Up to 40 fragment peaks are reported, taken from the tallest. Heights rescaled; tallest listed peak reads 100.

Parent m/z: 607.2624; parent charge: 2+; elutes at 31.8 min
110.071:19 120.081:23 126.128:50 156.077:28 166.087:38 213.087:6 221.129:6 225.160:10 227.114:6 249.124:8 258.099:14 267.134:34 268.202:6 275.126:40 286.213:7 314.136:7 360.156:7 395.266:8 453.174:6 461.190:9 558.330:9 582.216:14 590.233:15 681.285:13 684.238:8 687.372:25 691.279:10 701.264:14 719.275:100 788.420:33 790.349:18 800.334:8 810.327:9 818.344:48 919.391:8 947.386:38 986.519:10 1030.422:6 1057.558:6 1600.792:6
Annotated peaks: H immonium 110.07 | F immonium 120.08 | y1 166.09 | y2-H2O 249.12 | y2 267.13 | b2 275.13 | b3-H2O 314.14 | int(HGEE) 453.17 | b4 461.19 | b5 590.23 | a6 691.28 | b6-H2O 701.26 | b6 719.28 | a7 790.35 | b7-H2O 800.33 | b7 818.34 | a8 919.39 | b8 947.39 | b9-H2O 1030.42
Best candidate: HHGEEEVETF
Match confidence: confident, 99%
Theoretical neutral mass: 1212.5047 Da
Error: +4.5 ppm
Intensity explained: 61%
Bonds covered: 7 of 9
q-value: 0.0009
Measured neutral mass: 1212.510 Da

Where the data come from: Organism: Homo sapiens. Conditions of this sample: material: primary breast tumour tissue; clinical group: breast cancer; treatment: none (no chemotherapy before resection); extract: MHC class I-associated peptides. Note that the peptides were measured with no protease digestion. What were the spectra measured on? Orbitrap Fusion.